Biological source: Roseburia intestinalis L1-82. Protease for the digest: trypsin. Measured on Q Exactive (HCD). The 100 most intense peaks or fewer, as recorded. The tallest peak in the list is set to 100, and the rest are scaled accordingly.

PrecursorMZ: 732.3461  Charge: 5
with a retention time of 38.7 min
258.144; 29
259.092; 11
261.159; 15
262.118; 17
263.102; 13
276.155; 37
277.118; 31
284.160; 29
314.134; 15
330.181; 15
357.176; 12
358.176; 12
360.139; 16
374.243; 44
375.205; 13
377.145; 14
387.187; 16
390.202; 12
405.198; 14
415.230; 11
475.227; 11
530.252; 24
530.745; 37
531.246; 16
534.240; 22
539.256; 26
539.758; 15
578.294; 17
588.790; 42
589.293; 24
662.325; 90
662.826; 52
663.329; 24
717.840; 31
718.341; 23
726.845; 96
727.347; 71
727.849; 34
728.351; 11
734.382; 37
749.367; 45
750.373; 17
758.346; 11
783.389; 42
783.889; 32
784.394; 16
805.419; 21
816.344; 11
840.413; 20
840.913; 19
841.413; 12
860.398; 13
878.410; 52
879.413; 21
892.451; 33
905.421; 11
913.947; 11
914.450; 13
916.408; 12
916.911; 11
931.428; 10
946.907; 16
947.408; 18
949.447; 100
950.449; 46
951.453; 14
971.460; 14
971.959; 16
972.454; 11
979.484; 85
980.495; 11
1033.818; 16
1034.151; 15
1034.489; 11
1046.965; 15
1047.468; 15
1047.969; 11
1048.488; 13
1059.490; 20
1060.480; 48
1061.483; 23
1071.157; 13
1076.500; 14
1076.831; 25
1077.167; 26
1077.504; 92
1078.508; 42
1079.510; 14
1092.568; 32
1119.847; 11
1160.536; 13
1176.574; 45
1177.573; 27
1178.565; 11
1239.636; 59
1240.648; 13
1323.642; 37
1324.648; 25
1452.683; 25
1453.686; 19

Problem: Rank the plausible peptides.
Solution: VTTEEGDGWVHKDYVDFNIEFVQAESKEEEK
Match confidence: high
Competing matches: nothing close

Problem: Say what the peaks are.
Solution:
276.155  y2
405.198  y3
534.240  y4
749.367  y6
878.410  y7
949.447  y8
475.227  y8²⁺
1077.504  y9
539.256  y9²⁺
1176.574  y10
588.790  y10²⁺
1323.642  y11
1452.683  y12
726.845  y12²⁺
783.389  y13²⁺
840.413  y14²⁺
913.947  y15²⁺
971.460  y16²⁺
1076.500  y27³⁺
916.408  b16²⁺
1046.965  b18²⁺
258.144  y2-H2O
387.187  y3-H2O
860.398  y7-H2O
931.428  y8-H2O
1059.490  y9-H2O
1060.480  y9-NH3
530.252  y9-H2O²⁺
530.745  y9-NH3²⁺
717.840  y12-H2O²⁺
284.160  b3-H2O
259.092  internal-EE
262.118  internal-FN
263.102  internal-DF
277.118  internal-EF
357.176  internal-NIE
360.139  internal-TEE
375.205  internal-FNI
377.145  internal-DFN
390.202  internal-IEF
531.246  y9-NH3²⁺+i
539.758  y9²⁺+i
589.293  y10²⁺+i
718.341  y12-H2O²⁺+i
727.347  y12²⁺+i
727.849  y12²⁺+2i
728.351  y12²⁺+3i
750.373  y6+i
783.889  y13²⁺+i
784.394  y13²⁺+2i
840.913  y14²⁺+i
841.413  y14²⁺+2i
879.413  y7+i
914.450  y15²⁺+i
916.911  b16²⁺+i
950.449  y8+i
951.453  y8+2i
971.959  y16²⁺+i
972.454  y16²⁺+2i
1047.468  b18²⁺+i
1047.969  b18²⁺+2i
1061.483  y9-NH3+i
1076.831  y27³⁺+i
1077.167  y27³⁺+2i
1078.508  y9+i
1079.510  y9+2i
1177.573  y10+i
1324.648  y11+i
1453.686  y12+i

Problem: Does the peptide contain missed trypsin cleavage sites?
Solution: Yes: after K12 and K27 (2 in all).

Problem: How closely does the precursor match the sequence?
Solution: We calculate m/z 732.3432, so the error is +4.0 ppm.